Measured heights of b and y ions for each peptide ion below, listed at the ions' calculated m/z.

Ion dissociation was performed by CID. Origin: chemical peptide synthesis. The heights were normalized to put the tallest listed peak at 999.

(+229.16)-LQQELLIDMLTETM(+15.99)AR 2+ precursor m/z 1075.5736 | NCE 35
<pre>
m/z:343.254; intensity:158; ann:b(1)
m/z:471.313; intensity:158; ann:b(2)
m/z:494.239; intensity:53; ann:y(4)
m/z:599.371; intensity:158; ann:b(3)
m/z:724.329; intensity:53; ann:y(6)
m/z:728.414; intensity:473; ann:b(4)
m/z:837.413; intensity:53; ann:y(7)
m/z:841.498; intensity:473; ann:b(5)
m/z:904.450; intensity:683; ann:y(15)++
m/z:954.582; intensity:841; ann:b(6)
m/z:968.454; intensity:526; ann:y(8)
m/z:1083.481; intensity:53; ann:y(9)
m/z:1182.693; intensity:999; ann:b(8)
m/z:1196.565; intensity:158; ann:y(10)
m/z:1309.649; intensity:105; ann:y(11)
m/z:1313.734; intensity:105; ann:b(9)
m/z:1422.733; intensity:105; ann:y(12)
m/z:1426.818; intensity:158; ann:b(10)
m/z:1527.865; intensity:105; ann:b(11)
m/z:1551.776; intensity:53; ann:y(13)
m/z:1656.908; intensity:53; ann:b(12)
m/z:1679.834; intensity:53; ann:y(14)
</pre>

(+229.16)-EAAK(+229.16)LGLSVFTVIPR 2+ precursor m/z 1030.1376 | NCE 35
<pre>
m/z:359.213; intensity:120; ann:b(1)
m/z:385.256; intensity:30; ann:y(3)
m/z:416.258; intensity:20; ann:y(7)++
m/z:430.250; intensity:100; ann:b(2)
m/z:484.324; intensity:40; ann:y(4)
m/z:501.287; intensity:120; ann:b(3)
m/z:571.371; intensity:60; ann:b(7)++
m/z:585.372; intensity:110; ann:y(5)
m/z:601.369; intensity:20; ann:y(11)++
m/z:614.887; intensity:190; ann:b(8)++
m/z:664.421; intensity:180; ann:b(9)++
m/z:732.440; intensity:140; ann:y(6)
m/z:737.955; intensity:360; ann:b(10)++
m/z:779.998; intensity:829; ann:y(12)++
m/z:788.479; intensity:599; ann:b(11)++
m/z:815.516; intensity:230; ann:y(13)++
m/z:831.509; intensity:160; ann:y(7)
m/z:838.013; intensity:150; ann:b(12)++
m/z:851.035; intensity:999; ann:y(14)++
m/z:858.545; intensity:559; ann:b(4)
m/z:894.555; intensity:260; ann:b(13)++
m/z:918.541; intensity:280; ann:y(8)
m/z:943.082; intensity:270; ann:b(14)++
m/z:971.629; intensity:410; ann:b(5)
m/z:1088.646; intensity:729; ann:y(10)
m/z:1141.734; intensity:240; ann:b(7)
m/z:1201.730; intensity:470; ann:y(11)
m/z:1228.767; intensity:130; ann:b(8)
m/z:1327.835; intensity:80; ann:b(9)
m/z:1474.903; intensity:100; ann:b(10)
m/z:1558.988; intensity:120; ann:y(12)
m/z:1575.951; intensity:60; ann:b(11)
m/z:1630.025; intensity:110; ann:y(13)
m/z:1675.019; intensity:110; ann:b(12)
m/z:1701.062; intensity:140; ann:y(14)
m/z:1788.104; intensity:240; ann:b(13)
m/z:1885.156; intensity:80; ann:b(14)
</pre>

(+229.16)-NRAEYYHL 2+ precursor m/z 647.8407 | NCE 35
<pre>
m/z:269.161; intensity:60; ann:y(2)
m/z:350.701; intensity:20; ann:b(4)++
m/z:432.224; intensity:40; ann:y(3)
m/z:500.314; intensity:60; ann:b(2)
m/z:513.764; intensity:120; ann:b(6)++
m/z:571.351; intensity:20; ann:b(3)
m/z:582.293; intensity:999; ann:b(7)++
m/z:595.287; intensity:50; ann:y(4)
m/z:700.394; intensity:60; ann:b(4)
m/z:795.367; intensity:10; ann:y(6)
m/z:863.457; intensity:50; ann:b(5)
m/z:1026.521; intensity:160; ann:b(6)
</pre>

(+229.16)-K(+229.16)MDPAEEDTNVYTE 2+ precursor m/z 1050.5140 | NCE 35
<pre>
m/z:412.171; intensity:10; ann:y(3)
m/z:587.428; intensity:50; ann:b(1)
m/z:625.283; intensity:10; ann:y(5)
m/z:630.339; intensity:30; ann:b(7)++
m/z:687.852; intensity:320; ann:b(8)++
m/z:718.469; intensity:40; ann:b(2)
m/z:726.330; intensity:10; ann:y(6)
m/z:738.376; intensity:100; ann:b(9)++
m/z:795.398; intensity:659; ann:b(10)++
m/z:833.496; intensity:909; ann:b(3)
m/z:844.932; intensity:999; ann:b(11)++
m/z:926.464; intensity:539; ann:b(12)++
m/z:970.400; intensity:10; ann:y(8)
m/z:976.987; intensity:270; ann:b(13)++
m/z:1001.585; intensity:80; ann:b(5)
m/z:1130.628; intensity:60; ann:b(6)
m/z:1259.671; intensity:30; ann:b(7)
m/z:1267.532; intensity:220; ann:y(11)
m/z:1374.698; intensity:90; ann:b(8)
m/z:1475.745; intensity:40; ann:b(9)
m/z:1589.788; intensity:20; ann:b(10)
m/z:1688.857; intensity:20; ann:b(11)
</pre>

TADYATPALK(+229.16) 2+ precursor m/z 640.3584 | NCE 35
<pre>
m/z:288.119; intensity:30; ann:b(3)
m/z:376.276; intensity:160; ann:y(1)
m/z:379.752; intensity:20; ann:y(5)++
m/z:451.182; intensity:50; ann:b(4)
m/z:489.360; intensity:50; ann:y(2)
m/z:496.803; intensity:20; ann:y(7)++
m/z:522.219; intensity:140; ann:b(5)
m/z:554.316; intensity:50; ann:y(8)++
m/z:560.397; intensity:40; ann:y(3)
m/z:589.835; intensity:20; ann:y(9)++
m/z:623.267; intensity:519; ann:b(6)
m/z:657.450; intensity:999; ann:y(4)
m/z:758.497; intensity:300; ann:y(5)
m/z:791.357; intensity:20; ann:b(8)
m/z:829.534; intensity:100; ann:y(6)
m/z:904.441; intensity:70; ann:b(9)
m/z:992.598; intensity:20; ann:y(7)
m/z:1107.625; intensity:10; ann:y(8)
</pre>

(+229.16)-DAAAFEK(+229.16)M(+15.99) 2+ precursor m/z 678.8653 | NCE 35
<pre>
m/z:345.197; intensity:400; ann:b(1)
m/z:416.234; intensity:200; ann:b(2)
m/z:487.271; intensity:400; ann:b(3)
m/z:523.311; intensity:200; ann:y(2)
m/z:558.308; intensity:400; ann:b(4)
m/z:596.342; intensity:999; ann:b(7)++
m/z:834.419; intensity:400; ann:b(6)
m/z:1012.534; intensity:200; ann:y(7)
</pre>

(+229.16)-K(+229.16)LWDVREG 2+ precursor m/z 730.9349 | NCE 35
<pre>
m/z:230.629; intensity:40; ann:y(4)++
m/z:361.183; intensity:20; ann:y(3)
m/z:460.251; intensity:919; ann:y(4)
m/z:501.313; intensity:60; ann:b(4)++
m/z:575.278; intensity:20; ann:y(5)
m/z:587.428; intensity:140; ann:b(1)
m/z:628.898; intensity:60; ann:b(6)++
m/z:693.419; intensity:210; ann:b(7)++
m/z:700.512; intensity:90; ann:b(2)
m/z:761.358; intensity:10; ann:y(6)
m/z:874.442; intensity:20; ann:y(7)
m/z:886.591; intensity:20; ann:b(3)
m/z:1001.618; intensity:999; ann:b(4)
m/z:1100.687; intensity:20; ann:b(5)
</pre>

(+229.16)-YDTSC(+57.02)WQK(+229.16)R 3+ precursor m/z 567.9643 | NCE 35
<pre>
m/z:175.119; intensity:30; ann:y(1)
m/z:330.721; intensity:10; ann:y(3)++
m/z:393.234; intensity:30; ann:b(1)
m/z:423.761; intensity:50; ann:y(4)++
m/z:503.776; intensity:30; ann:y(5)++
m/z:508.260; intensity:460; ann:b(2)
m/z:532.377; intensity:100; ann:y(2)
m/z:547.292; intensity:130; ann:y(6)++
m/z:597.816; intensity:999; ann:y(7)++
m/z:609.308; intensity:30; ann:b(3)
m/z:655.330; intensity:90; ann:y(8)++
m/z:660.435; intensity:20; ann:y(3)
m/z:696.340; intensity:80; ann:b(4)
m/z:764.387; intensity:300; ann:b(8)++
m/z:856.371; intensity:120; ann:b(5)
m/z:1042.450; intensity:10; ann:b(6)
</pre>

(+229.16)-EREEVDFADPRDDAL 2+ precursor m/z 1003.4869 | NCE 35
<pre>
m/z:686.347; intensity:999; ann:y(6)
m/z:773.399; intensity:20; ann:b(4)
m/z:844.908; intensity:50; ann:b(12)++
m/z:872.411; intensity:40; ann:y(8)
m/z:902.421; intensity:80; ann:b(13)++
m/z:937.940; intensity:10; ann:b(14)++
m/z:987.494; intensity:110; ann:b(6)
m/z:1019.479; intensity:40; ann:y(9)
m/z:1320.627; intensity:989; ann:b(9)
</pre>